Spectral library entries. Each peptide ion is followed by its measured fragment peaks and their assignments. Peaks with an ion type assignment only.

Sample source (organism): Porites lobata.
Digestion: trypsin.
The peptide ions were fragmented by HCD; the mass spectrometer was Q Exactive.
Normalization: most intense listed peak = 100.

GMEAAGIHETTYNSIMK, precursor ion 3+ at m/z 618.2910
Peak: 129.102 / 31 "y1-18" | Peak: 130.086 / 16 "y1-17" | Peak: 136.076 / 26 "imm(Y)" | Peak: 147.113 / 25 "y1"
Peak: 161.074 / 100 "a2" | Peak: 189.069 / 58 "b2" | Peak: 201.087 / 7 "int. EA" | Peak: 261.090 / 8 "int. ME"
Peak: 267.109 / 9 "int. HE" | Peak: 278.153 / 41 "y2" | Peak: 318.112 / 13 "b3" | Peak: 329.145 / 9 "int. EAAG"
Peak: 478.269 / 9 "y4" | Peak: 592.312 / 12 "y5" | Peak: 603.286 / 6 "y10-18^2" | Peak: 612.290 / 52 "y10^2"
Peak: 697.341 / 9 "y12^2" | Peak: 732.862 / 23 "y13^2" | Peak: 755.375 / 8 "y6" | Peak: 768.378 / 36 "y14^2"
Peak: 823.896 / 25 "y15-18^2" | Peak: 832.900 / 40 "y15^2" | Peak: 856.419 / 10 "y7" | Peak: 957.468 / 20 "y8"
Peak: 1086.514 / 30 "y9" | Peak: 1223.570 / 27 "y10"
Estimated confidence: confident, 99%